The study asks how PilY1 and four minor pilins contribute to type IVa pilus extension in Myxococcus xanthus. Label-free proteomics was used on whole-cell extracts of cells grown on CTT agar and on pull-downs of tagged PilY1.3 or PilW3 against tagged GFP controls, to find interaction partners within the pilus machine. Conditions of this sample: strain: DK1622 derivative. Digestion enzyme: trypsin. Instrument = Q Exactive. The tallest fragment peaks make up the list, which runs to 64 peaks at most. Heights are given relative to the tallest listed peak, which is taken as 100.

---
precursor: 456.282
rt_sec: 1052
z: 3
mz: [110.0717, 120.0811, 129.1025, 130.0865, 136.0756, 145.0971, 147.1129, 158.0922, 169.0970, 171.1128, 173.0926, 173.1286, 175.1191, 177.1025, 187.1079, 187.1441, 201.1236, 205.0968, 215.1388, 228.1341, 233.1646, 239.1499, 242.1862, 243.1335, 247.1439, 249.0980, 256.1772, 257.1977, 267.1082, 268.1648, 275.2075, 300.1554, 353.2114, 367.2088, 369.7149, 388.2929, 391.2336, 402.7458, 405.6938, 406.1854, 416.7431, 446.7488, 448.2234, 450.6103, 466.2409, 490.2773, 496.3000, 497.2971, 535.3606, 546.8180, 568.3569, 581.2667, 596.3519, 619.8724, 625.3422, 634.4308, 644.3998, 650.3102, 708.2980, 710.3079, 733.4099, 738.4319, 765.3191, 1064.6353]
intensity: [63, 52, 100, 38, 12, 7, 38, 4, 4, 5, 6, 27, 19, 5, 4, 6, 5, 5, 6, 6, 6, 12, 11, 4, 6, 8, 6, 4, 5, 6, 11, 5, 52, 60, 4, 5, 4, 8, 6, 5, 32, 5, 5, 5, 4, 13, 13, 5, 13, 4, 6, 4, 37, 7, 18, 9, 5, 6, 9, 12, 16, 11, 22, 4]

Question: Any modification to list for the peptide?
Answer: The answer is no.

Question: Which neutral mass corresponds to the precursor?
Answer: Take the m/z, subtract 1.00728, multiply what remains by 3, and you get 1365.824 Da.

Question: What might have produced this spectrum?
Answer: VRPVSGHVFLKK (prob. 0.99)

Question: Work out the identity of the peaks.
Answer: 129.1025 -> y1-18; 110.0717 -> immonium H; 367.2088 -> b7^2+; 120.0811 -> b2-17^2+; 130.0865 -> y1-17; 147.1129 -> y1; 596.3519 -> b6; 416.7431 -> b8^2+; 733.4099 -> b7; 490.2773 -> b9^2+; 535.3606 -> y4; 239.1499 -> b2-17; 275.2075 -> y2; 242.1862 -> internal LK; 634.4308 -> y5; 247.1439 -> internal VF; 568.3569 -> a6; 256.1772 -> b2; 450.6103 -> p-17^3+; 388.2929 -> y3; 546.8180 -> b10^2+; 257.1977 -> y2-18; 169.0970 -> internal VS-18; 187.1079 -> internal VS

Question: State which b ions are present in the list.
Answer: b2, b6, b7, b8, b9 and b10.

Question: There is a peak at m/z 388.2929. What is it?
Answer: m/z 388.2929, ion y3, the last 3 residues (LKK), charge 1+.